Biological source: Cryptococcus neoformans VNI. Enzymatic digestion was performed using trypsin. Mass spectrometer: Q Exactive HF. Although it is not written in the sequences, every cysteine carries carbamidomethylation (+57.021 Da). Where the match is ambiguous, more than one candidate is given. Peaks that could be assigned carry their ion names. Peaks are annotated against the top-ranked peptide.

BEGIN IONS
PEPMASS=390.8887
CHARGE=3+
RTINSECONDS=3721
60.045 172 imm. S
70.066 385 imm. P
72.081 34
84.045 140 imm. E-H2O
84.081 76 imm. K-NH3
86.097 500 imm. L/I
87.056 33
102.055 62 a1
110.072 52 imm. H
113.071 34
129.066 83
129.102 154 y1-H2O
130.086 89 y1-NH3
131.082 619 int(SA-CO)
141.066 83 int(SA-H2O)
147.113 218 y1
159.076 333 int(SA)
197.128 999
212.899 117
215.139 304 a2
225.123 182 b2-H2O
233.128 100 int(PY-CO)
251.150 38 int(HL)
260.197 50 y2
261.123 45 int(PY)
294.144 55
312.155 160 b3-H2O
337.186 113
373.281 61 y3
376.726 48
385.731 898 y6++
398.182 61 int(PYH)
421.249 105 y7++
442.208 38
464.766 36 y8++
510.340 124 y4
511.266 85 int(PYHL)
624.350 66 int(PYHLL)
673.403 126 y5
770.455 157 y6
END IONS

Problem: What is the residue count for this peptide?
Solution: A total of 10 residues.

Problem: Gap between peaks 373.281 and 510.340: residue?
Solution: The residue mass of histidine (H) is 137.059, which matches the gap of 137.059.

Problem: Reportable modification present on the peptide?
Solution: No, there is none to report.

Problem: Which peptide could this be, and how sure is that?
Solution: ELSAPYHLLK, very strong

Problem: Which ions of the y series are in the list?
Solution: y1, y2, y3, y4, y5, y6, y7 and y8.

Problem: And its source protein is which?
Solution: pyridoxal 5'-phosphate synthase (glutamine hydrolyzing) (CNAG_06908, J9VNI1), residues 228 to 237.